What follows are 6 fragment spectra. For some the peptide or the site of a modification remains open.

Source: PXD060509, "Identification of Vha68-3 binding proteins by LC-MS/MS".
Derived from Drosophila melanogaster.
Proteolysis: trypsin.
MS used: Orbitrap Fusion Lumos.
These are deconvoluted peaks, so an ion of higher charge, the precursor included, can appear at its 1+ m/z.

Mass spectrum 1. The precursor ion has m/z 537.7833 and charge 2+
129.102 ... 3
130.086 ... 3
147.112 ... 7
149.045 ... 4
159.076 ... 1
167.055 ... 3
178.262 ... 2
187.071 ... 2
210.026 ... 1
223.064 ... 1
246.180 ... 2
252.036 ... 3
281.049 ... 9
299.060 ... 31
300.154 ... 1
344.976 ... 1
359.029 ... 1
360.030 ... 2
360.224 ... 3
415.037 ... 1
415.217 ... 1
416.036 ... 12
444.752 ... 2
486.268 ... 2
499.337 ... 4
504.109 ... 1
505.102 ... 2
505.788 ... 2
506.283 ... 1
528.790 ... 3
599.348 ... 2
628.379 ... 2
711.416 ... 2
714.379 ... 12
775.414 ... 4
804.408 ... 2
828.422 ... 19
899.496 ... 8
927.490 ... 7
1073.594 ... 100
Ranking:
1. DALM[Oxidation]EPVRK 0.85
2. something else 0.15
Peak identities: {"147.112": "y1", "499.337": "y4", "628.379": "y5", "775.414": "y6", "444.752": "y7^2", "187.071": "b2", "300.154": "b3", "129.102": "y1-H2O", "130.086": "y1-NH3", "711.416": "y6-CH4SO", "159.076": "a2", "505.788": "precursor-CH4SO^2"}

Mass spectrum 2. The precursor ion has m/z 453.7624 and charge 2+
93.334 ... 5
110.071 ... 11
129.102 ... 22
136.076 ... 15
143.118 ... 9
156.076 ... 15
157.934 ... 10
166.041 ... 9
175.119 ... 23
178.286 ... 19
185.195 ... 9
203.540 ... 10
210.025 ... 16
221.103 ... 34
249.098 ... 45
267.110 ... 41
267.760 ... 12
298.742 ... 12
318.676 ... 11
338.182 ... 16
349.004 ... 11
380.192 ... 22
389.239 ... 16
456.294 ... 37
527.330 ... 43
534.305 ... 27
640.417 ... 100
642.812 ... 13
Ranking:
1. EHLAPALR 0.90
Peak identities: {"175.119": "y1", "456.294": "y4", "527.330": "y5", "640.417": "y6", "389.239": "y7^2", "267.110": "b2", "380.192": "b3", "249.098": "b2-H2O", "110.071": "immonium H"}

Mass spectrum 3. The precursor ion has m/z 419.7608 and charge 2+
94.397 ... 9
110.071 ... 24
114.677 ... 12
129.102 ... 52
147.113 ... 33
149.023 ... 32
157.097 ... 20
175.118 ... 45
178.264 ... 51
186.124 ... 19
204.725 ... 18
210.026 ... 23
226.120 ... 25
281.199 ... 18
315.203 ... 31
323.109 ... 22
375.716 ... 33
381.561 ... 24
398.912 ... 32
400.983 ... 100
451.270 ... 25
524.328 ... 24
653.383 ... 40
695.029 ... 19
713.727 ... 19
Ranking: no confident match

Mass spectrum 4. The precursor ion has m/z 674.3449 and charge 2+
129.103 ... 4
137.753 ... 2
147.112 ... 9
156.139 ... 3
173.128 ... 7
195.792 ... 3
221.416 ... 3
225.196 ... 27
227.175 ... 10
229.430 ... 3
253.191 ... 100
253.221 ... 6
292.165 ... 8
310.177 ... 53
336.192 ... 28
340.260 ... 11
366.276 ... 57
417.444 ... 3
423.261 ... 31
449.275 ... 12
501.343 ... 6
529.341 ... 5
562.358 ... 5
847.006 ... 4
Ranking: no peptide assigned

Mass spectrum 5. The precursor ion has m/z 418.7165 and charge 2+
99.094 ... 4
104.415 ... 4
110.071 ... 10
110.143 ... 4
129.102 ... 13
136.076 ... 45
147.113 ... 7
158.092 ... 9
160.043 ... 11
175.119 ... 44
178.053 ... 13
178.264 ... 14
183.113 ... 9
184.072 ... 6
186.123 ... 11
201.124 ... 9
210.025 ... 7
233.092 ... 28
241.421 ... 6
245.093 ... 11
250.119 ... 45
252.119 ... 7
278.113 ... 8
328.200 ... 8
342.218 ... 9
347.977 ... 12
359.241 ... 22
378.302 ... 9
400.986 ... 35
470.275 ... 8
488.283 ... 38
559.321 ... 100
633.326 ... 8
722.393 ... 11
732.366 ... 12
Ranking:
1. NYAEALR 0.90
Peak identities: {"175.119": "y1", "359.241": "y3", "488.283": "y4", "559.321": "y5", "278.113": "b2", "158.092": "y1-NH3", "342.218": "y3-NH3", "470.275": "y4-H2O", "250.119": "a2", "136.076": "immonium Y"}

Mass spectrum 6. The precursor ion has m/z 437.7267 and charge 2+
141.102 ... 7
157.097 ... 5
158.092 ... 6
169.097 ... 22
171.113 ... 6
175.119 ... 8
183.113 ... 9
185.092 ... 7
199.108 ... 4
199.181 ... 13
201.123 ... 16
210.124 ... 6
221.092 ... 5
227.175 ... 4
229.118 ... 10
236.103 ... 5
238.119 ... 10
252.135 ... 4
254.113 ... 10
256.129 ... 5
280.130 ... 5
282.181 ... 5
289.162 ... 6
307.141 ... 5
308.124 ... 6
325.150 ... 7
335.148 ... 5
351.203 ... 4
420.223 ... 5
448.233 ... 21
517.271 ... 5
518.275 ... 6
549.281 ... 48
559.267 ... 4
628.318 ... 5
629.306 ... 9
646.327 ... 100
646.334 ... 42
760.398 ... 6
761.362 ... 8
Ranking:
1. IDPTLC[Carbamidomethyl]R 0.98
Peak identities: {"175.119": "y1", "335.148": "y2", "448.233": "y3", "549.281": "y4", "646.334": "y5", "761.362": "y6", "229.118": "b2", "158.092": "y1-NH3", "628.318": "y5-H2O", "629.306": "y5-NH3", "201.123": "a2"}